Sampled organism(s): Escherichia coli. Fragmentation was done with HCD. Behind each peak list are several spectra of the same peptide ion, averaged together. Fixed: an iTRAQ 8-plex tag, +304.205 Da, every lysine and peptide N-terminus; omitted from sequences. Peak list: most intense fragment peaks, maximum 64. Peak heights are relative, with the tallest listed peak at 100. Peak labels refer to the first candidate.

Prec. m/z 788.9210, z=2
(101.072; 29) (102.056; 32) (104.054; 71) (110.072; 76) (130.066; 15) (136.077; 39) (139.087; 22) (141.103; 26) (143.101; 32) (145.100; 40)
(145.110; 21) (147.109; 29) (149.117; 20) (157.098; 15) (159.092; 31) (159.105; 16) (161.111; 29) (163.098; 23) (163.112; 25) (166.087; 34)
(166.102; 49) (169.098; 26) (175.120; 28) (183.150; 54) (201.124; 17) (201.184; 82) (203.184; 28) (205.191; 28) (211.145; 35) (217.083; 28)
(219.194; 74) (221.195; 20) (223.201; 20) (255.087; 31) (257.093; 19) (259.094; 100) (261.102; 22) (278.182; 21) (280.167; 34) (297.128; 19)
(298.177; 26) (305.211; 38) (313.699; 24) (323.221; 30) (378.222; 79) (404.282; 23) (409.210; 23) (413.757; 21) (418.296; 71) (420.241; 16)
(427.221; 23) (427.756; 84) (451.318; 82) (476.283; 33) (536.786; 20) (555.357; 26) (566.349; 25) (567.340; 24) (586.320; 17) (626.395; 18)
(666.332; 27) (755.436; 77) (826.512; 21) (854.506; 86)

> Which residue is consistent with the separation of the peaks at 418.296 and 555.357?
The gap comes to 137.061. The residue that fits is histidine (H), residue mass 137.059.

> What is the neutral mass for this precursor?
1575.827 Da. Working: subtract the proton mass 1.00728 from the m/z, then multiply by 2.

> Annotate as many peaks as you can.
102.056 (imm. E); 104.054 (imm. M); 110.072 (imm. H); 166.087 (y1); 280.167 (int PLS-18); 297.128 (y2); 298.177 (int PLS); 305.211 (tag ion); 418.296 (b1); 427.221 (int PLSE); 427.756 (b5^2); 476.283 (b6^2); 555.357 (b2); 567.340 (b8-18^2); 626.395 (b3); 755.436 (b4); 826.512 (a5); 854.506 (b5)

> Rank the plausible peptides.
#1 IHAEVPLSEMF [near certain, 99%]

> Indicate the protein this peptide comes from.
Elongation factor G (fusA, P0A6M8), residues 654 to 664.

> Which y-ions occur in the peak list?
y1 and y2.

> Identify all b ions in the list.
b1, b2, b3, b4, b5 and b6.

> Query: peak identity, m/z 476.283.
m/z 476.283 is assigned as b6^2, that is, the first 6 residues (IHAEVP), charge 2+.